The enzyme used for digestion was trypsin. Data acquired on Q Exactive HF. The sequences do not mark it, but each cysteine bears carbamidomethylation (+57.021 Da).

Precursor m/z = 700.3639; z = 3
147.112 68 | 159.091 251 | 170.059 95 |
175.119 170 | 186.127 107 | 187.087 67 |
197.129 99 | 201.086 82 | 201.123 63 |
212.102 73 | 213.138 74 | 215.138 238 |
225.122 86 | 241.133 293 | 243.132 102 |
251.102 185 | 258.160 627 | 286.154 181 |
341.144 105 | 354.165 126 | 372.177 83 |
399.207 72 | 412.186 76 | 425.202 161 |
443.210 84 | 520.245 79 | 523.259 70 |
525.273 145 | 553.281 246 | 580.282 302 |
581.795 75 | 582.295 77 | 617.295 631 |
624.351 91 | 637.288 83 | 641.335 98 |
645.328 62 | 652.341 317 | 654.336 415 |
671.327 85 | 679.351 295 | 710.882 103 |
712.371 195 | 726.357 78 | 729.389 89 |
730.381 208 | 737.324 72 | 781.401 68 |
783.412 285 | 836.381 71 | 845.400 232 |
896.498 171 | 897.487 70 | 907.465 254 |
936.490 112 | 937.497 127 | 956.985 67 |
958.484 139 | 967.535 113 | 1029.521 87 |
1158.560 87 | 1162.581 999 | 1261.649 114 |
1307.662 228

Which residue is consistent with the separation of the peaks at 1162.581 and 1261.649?
The match is valine (V): gap 99.068, residue mass 99.068.

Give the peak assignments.
1162.581: y11 | 258.160: a2 | 580.282: y5 | 679.351: y6 | 907.465: y18²⁺ | 159.091: immonium W | 286.154: b2 | 175.119: y1 | 937.497: b9 | 1261.649: y12 | 936.490: y9 | 582.295: b11²⁺ | 581.795: y11²⁺ | 523.259: y4 | 956.985: y19²⁺

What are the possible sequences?
WVSASLGHVPEGSIVGGYQR (99%)